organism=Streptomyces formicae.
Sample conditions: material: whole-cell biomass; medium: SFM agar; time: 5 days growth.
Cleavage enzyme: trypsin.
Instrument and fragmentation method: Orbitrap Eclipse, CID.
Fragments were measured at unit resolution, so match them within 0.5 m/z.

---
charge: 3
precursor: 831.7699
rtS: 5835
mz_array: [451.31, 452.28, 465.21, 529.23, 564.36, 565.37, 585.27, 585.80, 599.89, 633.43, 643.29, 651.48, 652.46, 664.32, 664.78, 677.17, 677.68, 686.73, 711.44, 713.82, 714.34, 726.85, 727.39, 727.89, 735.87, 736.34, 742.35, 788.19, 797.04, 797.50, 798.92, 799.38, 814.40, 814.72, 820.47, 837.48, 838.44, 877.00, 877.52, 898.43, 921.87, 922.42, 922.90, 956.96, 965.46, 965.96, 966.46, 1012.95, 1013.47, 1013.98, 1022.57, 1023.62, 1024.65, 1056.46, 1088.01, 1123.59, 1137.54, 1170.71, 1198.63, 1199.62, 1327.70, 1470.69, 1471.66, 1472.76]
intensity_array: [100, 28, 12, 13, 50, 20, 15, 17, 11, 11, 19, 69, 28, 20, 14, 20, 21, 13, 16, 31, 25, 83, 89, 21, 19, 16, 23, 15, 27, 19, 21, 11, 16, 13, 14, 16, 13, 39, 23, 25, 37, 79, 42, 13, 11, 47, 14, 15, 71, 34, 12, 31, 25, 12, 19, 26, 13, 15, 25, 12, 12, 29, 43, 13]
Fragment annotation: y1 (451.31), b10-H2O(2+) (726.85), b12(2+) (922.42), y3 (651.48), y2 (564.36), y5 (1023.62), b10 (1470.69), y1 13C (452.28), y3 13C (652.46), y5 13C (1024.65), y2 13C (565.37), b8(2+) (643.29), b10(2+) (735.87), y4 (837.48), b7(2+) (585.27), b14-H2O(2+) (1012.95), b6 (1056.46), y3-H2O (633.43), b13(2+) (965.46)
Top hit: [TMTpro]-TM[Oxidation]NPEYIDSVWWSLK[TMTpro]
Probability: 90%
Lower-ranked matches: none found
Chemical formula: C103[13C]14H175N21[15N]4O32S
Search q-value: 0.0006
Precursor neutral mass: 2492.288 Da
Order not shown by the fragments: T1-Y6, S9-V10